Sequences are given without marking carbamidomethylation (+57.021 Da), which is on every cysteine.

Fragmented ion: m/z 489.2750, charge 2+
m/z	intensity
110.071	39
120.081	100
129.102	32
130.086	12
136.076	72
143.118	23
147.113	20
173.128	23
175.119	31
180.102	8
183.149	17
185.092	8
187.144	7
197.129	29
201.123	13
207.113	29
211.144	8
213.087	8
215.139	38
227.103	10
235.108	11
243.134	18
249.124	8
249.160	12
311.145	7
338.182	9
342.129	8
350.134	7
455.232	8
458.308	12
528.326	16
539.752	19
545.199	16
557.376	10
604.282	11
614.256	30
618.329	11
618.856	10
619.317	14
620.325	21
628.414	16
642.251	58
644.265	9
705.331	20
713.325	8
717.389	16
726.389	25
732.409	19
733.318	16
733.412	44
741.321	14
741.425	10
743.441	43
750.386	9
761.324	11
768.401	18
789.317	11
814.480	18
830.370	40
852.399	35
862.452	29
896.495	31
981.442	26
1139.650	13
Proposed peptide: YADAVVLAR [very strong, 98%]
Modified residues: none; Elemental formula: C44H72N12O13; Precursor error: +1.3 ppm; Matched intensity: 19%; Measured neutral mass: 976.535 Da; Order taken from the database: V6-A8
Fragment assignments:
* 136.076 = immonium Y
* 743.441 = y7+
* 175.119 = y1+
* 207.113 = a2+
* 814.480 = y8+
* 628.414 = y6+
* 458.308 = y4+
* 235.108 = b2+
* 557.376 = y5+
* 350.134 = b3+

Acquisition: Sonication lysis, ultracentrifugation into soluble and membrane fractions, RapiGest, reduction/alkylation, Trypsin/LysC digestion, C18 stage tip; nanoLC C18 150 min gradient on Orbitrap Exploris 480, DDA top10 HCD. Protease used: trypsin. The mass spectrometer was Orbitrap Exploris 480.